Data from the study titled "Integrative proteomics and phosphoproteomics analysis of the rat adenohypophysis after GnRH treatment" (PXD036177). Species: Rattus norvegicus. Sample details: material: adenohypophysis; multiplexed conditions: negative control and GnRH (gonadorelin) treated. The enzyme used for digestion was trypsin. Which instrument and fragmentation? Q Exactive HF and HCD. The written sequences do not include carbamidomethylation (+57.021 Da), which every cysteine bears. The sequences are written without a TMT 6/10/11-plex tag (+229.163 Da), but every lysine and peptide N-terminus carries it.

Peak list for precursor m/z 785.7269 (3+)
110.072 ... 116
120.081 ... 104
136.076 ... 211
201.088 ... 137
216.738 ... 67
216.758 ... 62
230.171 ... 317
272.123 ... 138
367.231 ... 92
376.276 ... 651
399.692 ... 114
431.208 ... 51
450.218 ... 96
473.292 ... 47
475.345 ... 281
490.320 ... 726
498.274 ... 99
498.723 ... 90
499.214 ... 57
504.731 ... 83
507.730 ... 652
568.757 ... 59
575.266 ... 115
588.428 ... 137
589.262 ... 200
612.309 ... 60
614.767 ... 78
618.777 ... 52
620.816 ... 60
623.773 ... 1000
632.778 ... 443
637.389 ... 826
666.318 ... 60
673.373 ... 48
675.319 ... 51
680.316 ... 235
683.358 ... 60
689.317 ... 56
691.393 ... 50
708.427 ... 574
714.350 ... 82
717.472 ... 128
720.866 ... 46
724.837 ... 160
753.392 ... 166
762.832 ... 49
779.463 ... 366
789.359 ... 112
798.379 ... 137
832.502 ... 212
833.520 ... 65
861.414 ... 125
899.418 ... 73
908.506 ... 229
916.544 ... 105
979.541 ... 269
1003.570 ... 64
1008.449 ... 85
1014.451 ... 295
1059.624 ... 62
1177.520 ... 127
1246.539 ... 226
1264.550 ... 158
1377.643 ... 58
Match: HMSEFM(+15.99)QCNLDELVK
Certainty: confident
Other contenders: n/a
Bonds covered: 13 of 14; Protein: Proteasome subunit alpha type-1 (Psma1, P18420); Taxon: Rattus norvegicus; Observed mass: 2354.159 Da
Explained peaks: imm. H at 110.072; imm. F at 120.081; intact tag at 230.171; b1 at 367.231; y1 at 376.276; b5^2+ at 431.208; y6^2+ at 473.292; y2 at 475.345; b2 at 498.274; b6^2+ at 504.731; b7^2+ at 568.757; y3 at 588.428; b4 at 714.350; y4 at 717.472; y5 at 832.502; b5 at 861.414; b6 at 1008.449; y7 at 1059.624
Apparently also in the isolation window: HMNADTDYSIAEAAFNK/3 at m/z 786.06, with y2 at 490.320; b3 at 612.309; y3 at 637.389; y4 at 708.427; y5 at 779.463; b5 at 798.379; y6 at 908.506; y7 at 979.541; b7 at 1014.451; b8 at 1177.520; b9 at 1264.550